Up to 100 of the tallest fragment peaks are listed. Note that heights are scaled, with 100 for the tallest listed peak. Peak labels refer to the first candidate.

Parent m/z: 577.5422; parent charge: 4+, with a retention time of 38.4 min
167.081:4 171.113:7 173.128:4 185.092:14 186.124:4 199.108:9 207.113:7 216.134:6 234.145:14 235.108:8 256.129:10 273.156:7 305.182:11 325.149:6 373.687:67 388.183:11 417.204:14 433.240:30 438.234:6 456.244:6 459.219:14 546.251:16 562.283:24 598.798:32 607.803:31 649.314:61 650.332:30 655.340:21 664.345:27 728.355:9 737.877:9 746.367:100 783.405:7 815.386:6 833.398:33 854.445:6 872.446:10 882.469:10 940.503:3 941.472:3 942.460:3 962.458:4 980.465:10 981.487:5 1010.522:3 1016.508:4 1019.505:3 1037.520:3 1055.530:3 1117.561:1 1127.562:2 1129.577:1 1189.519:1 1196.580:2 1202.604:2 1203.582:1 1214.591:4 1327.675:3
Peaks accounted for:
| m/z | ion |
|---|---|
| 234.145 | y_2 +SK |
| 305.182 | y_3 +A |
| 433.240 | y_5 +GA |
| 562.283 | y_6 +E |
| 649.314 | y_7 +S |
| 746.367 | y_8 +P |
| 373.687 | y_8^2+ |
| 833.398 | y_9 +S |
| 417.204 | y_9^2+ |
| 980.465 | y_10 +F |
| 273.156 | b_3 +SGK |
| 388.183 | b_4 +D |
| 459.219 | b_5 +A |
| 546.251 | b_6 +S |
| 872.446 | b_9 +KPT |
| 1127.562 | b_12 +PGT |
| 1214.591 | b_13 +S |
| 607.803 | b_13^2+ |
| 1327.675 | b_14 +L |
| 664.345 | b_14^2+ |
| 737.877 | b_15^2+ +F |
| 216.134 | y_2-18 |
| 728.355 | y_8-18 |
| 815.386 | y_9-18 |
| 962.458 | y_10-18 |
| 256.129 | b_3-17 |
| 1196.580 | b_13-18 |
| 598.798 | b_13-18^2+ |
| 655.340 | b_14-18^2+ |
| 167.081 | SP-18 internal |
| 171.113 | PT-28 internal |
| 185.092 | SP internal |
| 186.124 | GK internal |
| 199.108 | PT internal |
| 207.113 | FS-28 internal |
| 235.108 | FS internal |
| 456.244 | PGTSL internal |
Putative peptide: SGKDASKPTPGTSLFSPSEGAASK - confident, 99%
PTMs: none
Elemental formula: C98H159N27O37
Calculated mass: 2306.1390 Da
Mass error: +0.3 ppm
Bond coverage: 15 of 23
Observed mass: 2306.140 Da

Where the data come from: Source organism: Mus musculus. The sample: material: nuclear extract; extract: GFP-trap immunoprecipitate. Protein cleavage by trypsin. Instrument: Q Exactive HF-X, HCD.